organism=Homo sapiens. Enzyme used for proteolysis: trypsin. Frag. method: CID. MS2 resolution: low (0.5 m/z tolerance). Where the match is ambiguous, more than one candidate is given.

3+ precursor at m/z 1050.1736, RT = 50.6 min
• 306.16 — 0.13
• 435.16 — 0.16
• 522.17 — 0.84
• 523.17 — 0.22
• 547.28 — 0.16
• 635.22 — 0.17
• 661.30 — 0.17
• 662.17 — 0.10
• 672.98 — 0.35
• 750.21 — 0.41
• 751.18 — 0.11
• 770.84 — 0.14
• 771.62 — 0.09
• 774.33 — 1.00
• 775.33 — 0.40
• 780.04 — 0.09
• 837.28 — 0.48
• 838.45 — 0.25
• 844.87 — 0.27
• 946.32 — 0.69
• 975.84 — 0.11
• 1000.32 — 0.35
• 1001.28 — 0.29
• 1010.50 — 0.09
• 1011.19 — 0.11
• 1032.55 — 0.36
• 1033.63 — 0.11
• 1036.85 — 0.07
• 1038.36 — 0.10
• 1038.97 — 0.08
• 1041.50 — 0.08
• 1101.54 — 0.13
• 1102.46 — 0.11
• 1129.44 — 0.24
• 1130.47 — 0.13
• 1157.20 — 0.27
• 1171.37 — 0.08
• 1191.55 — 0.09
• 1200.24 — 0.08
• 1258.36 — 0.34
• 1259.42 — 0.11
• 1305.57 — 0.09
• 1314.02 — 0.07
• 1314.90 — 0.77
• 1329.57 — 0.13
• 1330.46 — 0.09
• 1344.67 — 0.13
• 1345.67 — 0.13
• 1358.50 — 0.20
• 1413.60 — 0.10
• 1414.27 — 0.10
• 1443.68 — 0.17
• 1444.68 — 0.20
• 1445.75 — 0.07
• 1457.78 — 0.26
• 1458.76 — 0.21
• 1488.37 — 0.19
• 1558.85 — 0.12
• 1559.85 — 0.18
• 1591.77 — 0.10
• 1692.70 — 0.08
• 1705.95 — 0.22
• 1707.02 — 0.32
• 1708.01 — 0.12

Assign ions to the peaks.
| m/z | ion |
|---|---|
| 306.16 | y2 +MR |
| 435.16 | y3 +E |
| 522.17 | y4 +S |
| 635.22 | y5 +I |
| 750.21 | y6 +D |
| 837.28 | y7 +S |
| 1000.32 | y8 +Y |
| 1129.44 | y9 +E |
| 1258.36 | y10 +E |
| 1329.57 | y11 +A |
| 547.28 | b3 +(tmt)-AFV |
| 661.30 | b4 +N |
| 774.33 | b5 +L |
| 1101.54 | b8 +PTE |
| 1344.67 | b10 +NE |
| 672.98 | b10^2 |
| 1457.78 | b11 +L |
| 1558.85 | b12 +T |
| 780.04 | b12^2 |
| 1705.95 | b13 +F |
| 946.32 | b15^2 +NA |
| 1010.50 | b16^2 +E |
| 1200.24 | b19^2 +EYS |
| 1314.02 | b21^2 +DI |
| 770.84 | b12-H2O^2 |
| 523.17 | y4 isotope |
| 662.17 | b4 isotope |
| 751.18 | y6 isotope |
| 775.33 | b5 isotope |
| 838.45 | y7 isotope |
| 1102.46 | b8 isotope |
| 1130.47 | y9 isotope |
| 1259.42 | y10 isotope |
| 1330.46 | y11 isotope |
| 1458.76 | b11 isotope |

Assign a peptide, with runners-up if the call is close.
1. (tmt)-AFVNLPTENELTFNAEEYSDISEMR 0.99

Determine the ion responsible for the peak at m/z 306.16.
That peak, m/z 306.16, is y2: the last 2 residues (MR), charge 1+.